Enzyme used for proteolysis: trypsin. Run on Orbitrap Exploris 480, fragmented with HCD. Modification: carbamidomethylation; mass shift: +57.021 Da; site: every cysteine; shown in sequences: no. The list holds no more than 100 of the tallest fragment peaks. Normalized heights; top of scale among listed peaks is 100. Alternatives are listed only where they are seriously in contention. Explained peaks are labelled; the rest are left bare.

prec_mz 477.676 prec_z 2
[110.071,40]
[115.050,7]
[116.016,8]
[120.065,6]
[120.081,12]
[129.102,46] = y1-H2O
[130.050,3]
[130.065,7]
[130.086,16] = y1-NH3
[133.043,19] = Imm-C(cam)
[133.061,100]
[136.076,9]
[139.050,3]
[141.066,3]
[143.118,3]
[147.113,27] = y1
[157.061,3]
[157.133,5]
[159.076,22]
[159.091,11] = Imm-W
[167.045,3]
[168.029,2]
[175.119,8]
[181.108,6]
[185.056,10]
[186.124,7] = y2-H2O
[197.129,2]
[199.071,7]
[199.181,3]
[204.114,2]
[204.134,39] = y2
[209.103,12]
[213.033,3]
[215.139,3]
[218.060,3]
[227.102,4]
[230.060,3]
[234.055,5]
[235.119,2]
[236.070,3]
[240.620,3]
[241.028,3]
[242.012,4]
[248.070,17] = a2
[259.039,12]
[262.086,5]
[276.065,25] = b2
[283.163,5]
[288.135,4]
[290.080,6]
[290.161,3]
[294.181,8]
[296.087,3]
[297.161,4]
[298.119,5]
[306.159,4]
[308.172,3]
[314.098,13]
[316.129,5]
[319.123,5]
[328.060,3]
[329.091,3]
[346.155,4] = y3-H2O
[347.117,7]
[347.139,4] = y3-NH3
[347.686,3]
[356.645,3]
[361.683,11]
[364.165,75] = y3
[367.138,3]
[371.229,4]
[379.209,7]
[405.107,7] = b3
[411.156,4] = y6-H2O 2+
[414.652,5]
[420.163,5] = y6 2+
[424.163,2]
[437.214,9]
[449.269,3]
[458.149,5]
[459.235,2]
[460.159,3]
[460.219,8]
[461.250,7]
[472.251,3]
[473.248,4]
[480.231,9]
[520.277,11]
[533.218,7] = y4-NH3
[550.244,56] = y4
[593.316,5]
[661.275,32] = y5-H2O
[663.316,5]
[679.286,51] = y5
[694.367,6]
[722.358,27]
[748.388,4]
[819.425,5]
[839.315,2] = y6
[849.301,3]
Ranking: {"DCEWCGK": "confident, 99%"}
Modifications: only the fixed ones
Calculated monoisotopic mass: 953.3371 Da
Share of listed intensity explained: 44%
Bond coverage: 6 of 6
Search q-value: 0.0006
Protein's organism: Dehalobacter restrictus
Precursor neutral mass: 953.337 Da
Residues whose order the peaks leave open: none